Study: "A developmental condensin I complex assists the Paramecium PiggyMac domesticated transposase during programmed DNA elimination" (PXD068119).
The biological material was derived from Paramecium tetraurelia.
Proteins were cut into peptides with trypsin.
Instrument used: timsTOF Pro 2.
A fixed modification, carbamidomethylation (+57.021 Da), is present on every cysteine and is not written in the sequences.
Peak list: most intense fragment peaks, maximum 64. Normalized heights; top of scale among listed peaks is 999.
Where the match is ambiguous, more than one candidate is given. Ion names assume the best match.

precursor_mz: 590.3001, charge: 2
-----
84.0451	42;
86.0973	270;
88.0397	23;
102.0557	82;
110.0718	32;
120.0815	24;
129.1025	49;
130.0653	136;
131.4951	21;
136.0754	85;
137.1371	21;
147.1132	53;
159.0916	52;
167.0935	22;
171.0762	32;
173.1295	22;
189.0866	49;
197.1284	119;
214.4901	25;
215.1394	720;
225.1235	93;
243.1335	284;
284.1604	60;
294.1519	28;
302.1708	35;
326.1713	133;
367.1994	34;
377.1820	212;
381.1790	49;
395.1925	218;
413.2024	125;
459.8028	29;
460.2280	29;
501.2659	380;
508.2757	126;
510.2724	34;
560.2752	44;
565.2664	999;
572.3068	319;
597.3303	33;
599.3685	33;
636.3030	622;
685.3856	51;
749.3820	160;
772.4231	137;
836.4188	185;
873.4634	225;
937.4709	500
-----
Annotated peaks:
* 147.1132 = y1
* 294.1519 = y2
* 381.1790 = y3
* 565.2664 = y5
* 636.3030 = y6
* 749.3820 = y7
* 836.4188 = y8
* 937.4709 = y9
* 243.1335 = b2
* 129.1025 = y1-H2O
* 501.2659 = y5-CH4SO
* 572.3068 = y6-CH4SO
* 685.3856 = y7-CH4SO
* 772.4231 = y8-CH4SO
* 873.4634 = y9-CH4SO
* 460.2280 = y9-H2O^2+
* 225.1235 = b2-H2O
* 326.1713 = b3-H2O
* 413.2024 = b4-H2O
* 597.3303 = b6-H2O
* 102.0557 = a1
* 215.1394 = a2
* 171.0762 = internal-TS-H2O
* 189.0866 = internal-TS
* 284.1604 = internal-LTS-H2O
* 302.1708 = internal-LTS
* 84.0451 = immonium E-H2O
* 86.0973 = immonium L/I
Putative peptide: ELTSLAPSSM(ox)K [99%]
Modifications: oxidation on M10 | Theoretical neutral mass: 1178.5853 Da | Share of listed intensity explained: 81% | Bonds covered: 8 of 10